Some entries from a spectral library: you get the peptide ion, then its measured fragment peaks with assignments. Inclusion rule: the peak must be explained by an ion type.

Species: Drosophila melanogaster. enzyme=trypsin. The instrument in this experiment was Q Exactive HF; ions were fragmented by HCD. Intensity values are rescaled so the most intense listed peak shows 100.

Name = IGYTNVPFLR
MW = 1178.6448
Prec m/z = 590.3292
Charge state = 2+
# Ion m/z,Relative intensity,label
112.087,3,Imm-R-NH3
120.081,53,Imm-F
136.076,100,Imm-Y
143.118,7,a_2
158.092,5,y_1-NH3
169.134,3,int(VP-CO)
171.113,11,b_2
175.119,25,y_1
186.123,4,int(NV-CO)
197.129,7,int(VP)
198.087,3,int(TN-H2O)
214.119,5,int(NV)
216.098,8,int(TN)
217.135,5,int(PF-CO)
233.166,5,int(FL-CO)
237.125,4,int(YT-CO)
245.129,6,int(PF)
247.109,3,int(YT-H2O)
261.159,3,int(FL)
265.118,7,int(YT)
271.176,3,y_2-NH3
288.203,5,y_2
322.141,3,int(GYT)
358.211,3,int(PFL)
515.297,11,y_4-NH3
532.324,51,y_4
631.394,9,y_5
745.436,22,y_6
829.459,3,y_7-NH3
846.484,28,y_7
1009.549,6,y_8
1066.568,27,y_9
$$$$
Match confidence: 99%

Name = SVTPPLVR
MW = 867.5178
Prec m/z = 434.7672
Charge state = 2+
# Ion m/z,Relative intensity,label
112.087,5,Imm-R-NH3
158.092,7,y_1-NH3
159.113,100,a_2
169.097,8,b_2-H2O
175.119,51,y_1
187.108,33,b_2
242.666,7,y_4²⁺
291.192,26,y_5²⁺
387.271,7,y_3
484.324,52,y_4
581.376,53,y_5
682.424,31,y_6
$$$$
Match confidence: 98%

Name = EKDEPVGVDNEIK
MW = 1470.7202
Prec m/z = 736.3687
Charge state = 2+
# Ion m/z,Relative intensity,label
102.055,8,a_1
129.102,100,y_1-H2O
130.086,16,y_1-NH3
147.113,23,y_1
157.097,4,int(VG)
169.134,8,int(PV-CO)
197.129,5,int(PV)
216.098,4,int(NE-CO)
230.077,7,int(DN)
240.134,50,b_2-H2O
242.187,3,y_2-H2O
244.094,6,int(NE)
244.129,5,int(KD)
245.077,5,int(DE)
254.150,3,int(PVG)
258.145,8,b_2
260.197,17,y_2
272.123,7,int(GVD)
342.129,3,int(DEP)
353.219,4,int(PVGV)
355.161,25,b_3-H2O
359.120,7,int(DNE)
369.177,3,b_7-H2O²⁺
371.227,3,y_3-H2O
373.172,21,b_3
468.246,10,int(PVGVD)
474.219,3,a_4
484.204,17,b_4-H2O
486.259,4,y_4-NH3
502.214,12,b_4
503.282,22,y_4
581.252,3,b_5-H2O
582.287,3,int(PVGVDN)
618.311,18,y_5
671.845,8,y_12²⁺
680.326,7,b_6-H2O
717.375,6,y_6
727.362,10,p-H2O²⁺
774.399,39,y_7
836.406,3,b_8-H2O
854.419,3,b_8
873.467,11,y_8
953.492,7,y_9-NH3
970.522,80,y_9
1081.562,7,y_10-H2O
1082.545,4,y_10-NH3
1099.566,9,y_10
1212.529,6,b_11
1214.592,23,y_11
$$$$
Match confidence: 99%

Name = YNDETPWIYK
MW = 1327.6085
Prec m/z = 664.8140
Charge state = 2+
# Ion m/z,Relative intensity,label
102.055,3,Imm-E
129.102,11,y_1-H2O
130.086,7,y_1-NH3
136.076,100,Imm-Y
147.113,13,y_1
159.092,5,Imm-W
181.097,2,int(TP-H2O)
199.107,1,int(TP)
230.078,4,int(ND)
245.076,2,int(DE)
249.160,2,int(IY-CO)
250.119,4,a_2
256.145,9,int(PW-CO)
261.087,8,b_2-NH3
272.175,2,int(WI-CO)
277.155,1,int(IY)
278.113,9,b_2
284.139,24,int(PW)
292.165,2,y_2-H2O
300.173,1,int(WI)
310.176,17,y_2
328.113,1,int(DET-H2O)
346.125,2,int(DET)
359.120,2,int(NDE)
376.113,3,b_3-NH3
385.187,4,int(TPW)
393.140,5,b_3
397.224,13,int(PWI)
423.260,9,y_3
498.271,3,int(TPWI)
505.158,1,b_4-NH3
522.183,1,b_4
560.284,2,int(PWIY)
706.393,20,y_5
789.437,2,y_6-H2O
807.440,7,y_6
918.473,1,y_7-H2O
936.485,3,y_7
1051.510,7,y_8
1148.534,2,y_9-NH3
1165.554,4,y_9
$$$$
Match confidence: 99%